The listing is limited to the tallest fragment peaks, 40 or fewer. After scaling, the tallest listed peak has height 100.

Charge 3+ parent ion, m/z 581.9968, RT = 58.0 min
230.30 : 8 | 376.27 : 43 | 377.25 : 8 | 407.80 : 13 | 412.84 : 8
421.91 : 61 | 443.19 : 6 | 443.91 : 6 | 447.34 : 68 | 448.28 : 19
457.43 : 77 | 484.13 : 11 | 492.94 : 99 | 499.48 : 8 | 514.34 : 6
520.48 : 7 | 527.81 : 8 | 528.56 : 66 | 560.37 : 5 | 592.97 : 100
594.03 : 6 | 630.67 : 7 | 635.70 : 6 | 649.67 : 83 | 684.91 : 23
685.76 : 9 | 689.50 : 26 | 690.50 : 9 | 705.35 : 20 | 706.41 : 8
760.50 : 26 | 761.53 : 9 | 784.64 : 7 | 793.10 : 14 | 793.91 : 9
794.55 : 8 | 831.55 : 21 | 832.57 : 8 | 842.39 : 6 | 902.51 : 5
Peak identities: 376.27 is y1 +K(+229.16) | 447.34 is y2 +A | 560.37 is y3 +L | 689.50 is y4 +E | 760.50 is y5 +A | 831.55 is y6 +A | 902.51 is y7 +A | 520.48 is y8++ +H | 705.35 is b4 | 842.39 is b5 +H | 421.91 is b5++ | 457.43 is b6++ +A | 492.94 is b7++ +A | 528.56 is b8++ +A | 592.97 is b9++ +E | 649.67 is b10++ +L | 684.91 is b11++ +A | 377.25 is y1 iso1 | 448.28 is y2 iso1 | 690.50 is y4 iso1 | 706.41 is b4 iso1 | 761.53 is y5 iso1 | 832.57 is y6 iso1
Ranking:
* (+229.16)-NVFDHAAAELAK(+229.16) (firm, 99%)
Mods: a TMT 6/10/11-plex tag on the N-terminus and a TMT 6/10/11-plex tag on K12 | Chemical formula: C73[13C]8H128N18[15N]2O22 | Calculated mass: 1742.9721 Da | Bonds covered: 8 of 11 | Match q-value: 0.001 | Protein's organism: Pelagomonas calceolata | Observed mass: 1742.969 Da | Order taken from the database: N1-D4

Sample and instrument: The sample under study is from Pelagomonas calceolata. Peptides were generated by digestion with trypsin. Note that the data were acquired on LTQ Orbitrap Velos with CID fragmentation. The fragment scans are low resolution (about ±0.5 m/z).